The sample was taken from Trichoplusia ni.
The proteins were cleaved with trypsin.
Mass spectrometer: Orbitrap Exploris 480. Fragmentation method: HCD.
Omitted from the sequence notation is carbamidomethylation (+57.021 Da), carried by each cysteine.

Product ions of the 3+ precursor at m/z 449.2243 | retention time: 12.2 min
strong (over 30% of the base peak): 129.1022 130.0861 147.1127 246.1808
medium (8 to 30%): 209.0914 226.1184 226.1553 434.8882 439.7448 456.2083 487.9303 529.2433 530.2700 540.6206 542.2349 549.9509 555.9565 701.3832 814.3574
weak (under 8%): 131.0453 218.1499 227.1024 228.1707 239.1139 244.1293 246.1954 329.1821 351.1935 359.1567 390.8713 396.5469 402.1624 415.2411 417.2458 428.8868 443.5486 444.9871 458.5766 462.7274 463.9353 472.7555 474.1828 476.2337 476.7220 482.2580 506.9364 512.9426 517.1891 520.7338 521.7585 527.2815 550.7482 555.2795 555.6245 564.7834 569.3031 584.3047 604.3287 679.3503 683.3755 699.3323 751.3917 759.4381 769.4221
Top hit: [Carbamyl]-DKDDKPKDDVK [moderate]
Measured neutral mass: 1344.651 Da
Identified fragments:
129.10 y1-18
130.09 y1-17
131.05 a1
147.11 y1
228.17 y2-18
246.18 y2
351.19 y6^2
359.16 int(KDD)
396.55 y10^3
402.16 b3
415.24 y7^2
443.55 precursor-17^3
456.21 int(DDKP)
472.76 y8^2
476.23 y4
517.19 b4
521.76 y9-17^2
530.27 y9^2
542.23 b9-17^2
550.75 b9^2
555.28 int(PKDDV)
604.33 y5
683.38 y6-18
701.38 y6